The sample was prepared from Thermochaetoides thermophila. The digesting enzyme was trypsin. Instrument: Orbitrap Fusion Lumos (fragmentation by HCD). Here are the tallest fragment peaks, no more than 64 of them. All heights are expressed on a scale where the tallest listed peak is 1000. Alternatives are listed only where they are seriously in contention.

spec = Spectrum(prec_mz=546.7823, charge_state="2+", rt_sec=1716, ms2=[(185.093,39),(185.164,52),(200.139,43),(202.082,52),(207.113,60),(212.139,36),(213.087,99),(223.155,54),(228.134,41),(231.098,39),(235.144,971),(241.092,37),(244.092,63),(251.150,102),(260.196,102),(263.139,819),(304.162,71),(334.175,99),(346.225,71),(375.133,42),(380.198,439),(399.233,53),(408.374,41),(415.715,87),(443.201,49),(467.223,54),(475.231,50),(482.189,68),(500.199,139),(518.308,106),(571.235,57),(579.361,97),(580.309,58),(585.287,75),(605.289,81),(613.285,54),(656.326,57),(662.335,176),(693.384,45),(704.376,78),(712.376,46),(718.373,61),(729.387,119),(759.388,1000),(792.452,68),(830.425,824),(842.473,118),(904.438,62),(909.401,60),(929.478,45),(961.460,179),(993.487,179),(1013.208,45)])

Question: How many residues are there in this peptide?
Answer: 10 residues.

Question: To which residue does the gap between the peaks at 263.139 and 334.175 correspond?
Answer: Gap: 71.036 | Match: alanine (A) | Residue mass: 71.037

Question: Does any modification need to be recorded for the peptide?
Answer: None to report.

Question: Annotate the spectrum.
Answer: y_2 +IK 260.196, y_6 662.335, y_7 +P 759.388, y_7²⁺ 380.198, y_8 +A 830.425, y_8²⁺ 415.715, y_9 +Y 993.487, b_2 +VY 263.139, b_3 +A 334.175, a_2 235.144, internal PD-CO 185.093, internal PD 213.087, internal TE 231.098, internal PDGTE 500.199, internal PDGTEI 613.285

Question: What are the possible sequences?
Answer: VYAPDGTEIK
Probability: 0.99
Probably mixed in: MGGELSVDER (2+), giving y_2 304.162, b_4 375.133, y_5 605.289, y_6 718.373, y_8 904.438, y_9 961.460